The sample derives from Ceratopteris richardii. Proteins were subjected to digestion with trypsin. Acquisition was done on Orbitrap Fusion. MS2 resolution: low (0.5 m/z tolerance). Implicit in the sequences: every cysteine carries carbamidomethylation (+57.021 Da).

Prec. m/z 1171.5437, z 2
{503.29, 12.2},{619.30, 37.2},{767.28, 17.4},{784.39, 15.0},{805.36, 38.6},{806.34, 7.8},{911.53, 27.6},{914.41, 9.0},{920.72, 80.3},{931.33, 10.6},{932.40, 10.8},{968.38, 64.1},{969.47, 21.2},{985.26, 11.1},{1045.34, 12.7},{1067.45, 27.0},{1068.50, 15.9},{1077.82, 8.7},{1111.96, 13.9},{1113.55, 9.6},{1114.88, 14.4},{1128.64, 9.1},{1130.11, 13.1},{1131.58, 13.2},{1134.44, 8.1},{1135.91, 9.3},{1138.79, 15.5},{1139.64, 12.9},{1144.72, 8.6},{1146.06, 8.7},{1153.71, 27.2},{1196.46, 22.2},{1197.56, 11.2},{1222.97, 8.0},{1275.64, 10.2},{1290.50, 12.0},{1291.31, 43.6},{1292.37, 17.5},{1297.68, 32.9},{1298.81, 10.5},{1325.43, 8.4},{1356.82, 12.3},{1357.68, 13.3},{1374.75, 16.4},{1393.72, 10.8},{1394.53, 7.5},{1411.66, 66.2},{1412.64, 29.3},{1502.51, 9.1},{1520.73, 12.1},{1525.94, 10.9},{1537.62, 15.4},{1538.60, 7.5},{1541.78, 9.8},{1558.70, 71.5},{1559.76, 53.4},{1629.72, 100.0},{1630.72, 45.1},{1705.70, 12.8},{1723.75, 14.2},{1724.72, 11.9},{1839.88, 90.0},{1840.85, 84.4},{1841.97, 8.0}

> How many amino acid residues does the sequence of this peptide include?
21 residues in total.

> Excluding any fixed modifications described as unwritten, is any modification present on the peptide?
Negative.

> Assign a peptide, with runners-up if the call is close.
* NSDGEPIAFNTEVYSVSEIDR (99%)

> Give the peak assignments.
| m/z | ion |
|---|---|
| 619.30 | y5 |
| 805.36 | y7 |
| 968.38 | y8 |
| 1067.45 | y9 |
| 1196.46 | y10 |
| 1297.68 | y11 |
| 1411.66 | y12 |
| 1558.70 | y13 |
| 1629.72 | y14 |
| 1839.88 | y16 |
| 920.72 | y16^2 |
| 784.39 | b8 |
| 931.33 | b9 |
| 1045.34 | b10 |
| 1275.64 | b12 |
| 1537.62 | b14 |
| 1723.75 | b16 |
| 911.53 | y16-18^2 |
| 767.28 | b8-17 |
| 914.41 | b9-17 |
| 1705.70 | b16-18 |
| 806.34 | y7 13C |
| 969.47 | y8 13C |
| 1068.50 | y9 13C |
| 1197.56 | y10 13C |
| 1298.81 | y11 13C |
| 1412.64 | y12 13C |
| 1538.60 | b14 13C |
| 1559.76 | y13 13C |
| 1630.72 | y14 13C |
| 1724.72 | b16 13C |
| 1840.85 | y16 13C |

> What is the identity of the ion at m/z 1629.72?
m/z 1629.72: y14, the last 14 residues (AFNTEVYSVSEIDR), charge 1+.

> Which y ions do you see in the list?
y5, y7, y8, y9, y10, y11, y12, y13, y14 and y16.

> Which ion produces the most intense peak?
The peak at m/z 1629.72 is assigned to y14, which represents the last 14 residues (AFNTEVYSVSEIDR), charge 1+.